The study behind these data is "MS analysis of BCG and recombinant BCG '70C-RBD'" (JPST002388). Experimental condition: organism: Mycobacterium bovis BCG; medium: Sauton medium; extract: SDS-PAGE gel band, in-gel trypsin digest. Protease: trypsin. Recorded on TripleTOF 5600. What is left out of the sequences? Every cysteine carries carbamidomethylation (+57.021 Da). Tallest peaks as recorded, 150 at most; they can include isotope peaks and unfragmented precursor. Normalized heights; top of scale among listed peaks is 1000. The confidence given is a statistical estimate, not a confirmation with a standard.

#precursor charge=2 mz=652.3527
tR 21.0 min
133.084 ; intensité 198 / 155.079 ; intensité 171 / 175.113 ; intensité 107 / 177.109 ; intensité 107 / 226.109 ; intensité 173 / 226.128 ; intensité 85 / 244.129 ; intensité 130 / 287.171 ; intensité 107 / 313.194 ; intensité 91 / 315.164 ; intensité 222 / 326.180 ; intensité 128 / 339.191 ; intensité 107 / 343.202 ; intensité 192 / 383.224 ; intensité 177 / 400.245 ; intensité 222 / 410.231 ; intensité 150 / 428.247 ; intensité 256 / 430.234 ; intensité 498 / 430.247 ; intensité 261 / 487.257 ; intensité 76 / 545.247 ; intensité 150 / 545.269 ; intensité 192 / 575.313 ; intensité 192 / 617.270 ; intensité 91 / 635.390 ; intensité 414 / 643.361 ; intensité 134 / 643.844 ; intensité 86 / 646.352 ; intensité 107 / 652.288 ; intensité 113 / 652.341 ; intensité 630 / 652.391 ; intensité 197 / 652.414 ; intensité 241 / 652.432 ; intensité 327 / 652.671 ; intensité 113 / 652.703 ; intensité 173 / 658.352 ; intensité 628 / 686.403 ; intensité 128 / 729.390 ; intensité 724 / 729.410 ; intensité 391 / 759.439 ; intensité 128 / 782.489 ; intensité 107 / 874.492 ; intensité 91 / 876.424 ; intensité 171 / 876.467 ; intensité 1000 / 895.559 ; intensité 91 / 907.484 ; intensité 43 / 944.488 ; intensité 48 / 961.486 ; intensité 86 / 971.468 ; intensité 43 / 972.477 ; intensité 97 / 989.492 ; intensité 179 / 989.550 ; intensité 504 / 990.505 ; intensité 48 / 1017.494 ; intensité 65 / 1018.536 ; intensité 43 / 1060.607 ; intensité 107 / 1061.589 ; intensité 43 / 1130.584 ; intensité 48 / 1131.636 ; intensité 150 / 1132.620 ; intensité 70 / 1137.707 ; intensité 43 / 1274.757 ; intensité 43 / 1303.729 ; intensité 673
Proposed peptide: ATAALFALDSPAR
Certainty: 0.99
Modified residues: none
Theoretical neutral mass: 1302.6932 Da
Precursor mass error: -1.8 ppm
Bonds covered: 9 of 12
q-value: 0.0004
Measured neutral mass: 1302.691 Da
Stretches of unproven order: A1-T2, P11-R13
Peaks accounted for: 155.08 is b2-H2O | 244.13 is b3 | 287.17 is a4 | 315.16 is b4 | 326.18 is y3-NH3 | 343.20 is y3 | 428.25 is b5 | 430.25 is y4 | 545.27 is y5 | 575.31 is b6 | 643.36 is prec-H2O^2 | 643.84 is prec-NH3^2 | 646.35 is b7 | 658.35 is y6 | 729.39 is y7 | 759.44 is b8 | 876.47 is y8 | 961.49 is b10 | 989.55 is y9 | 1131.64 is y11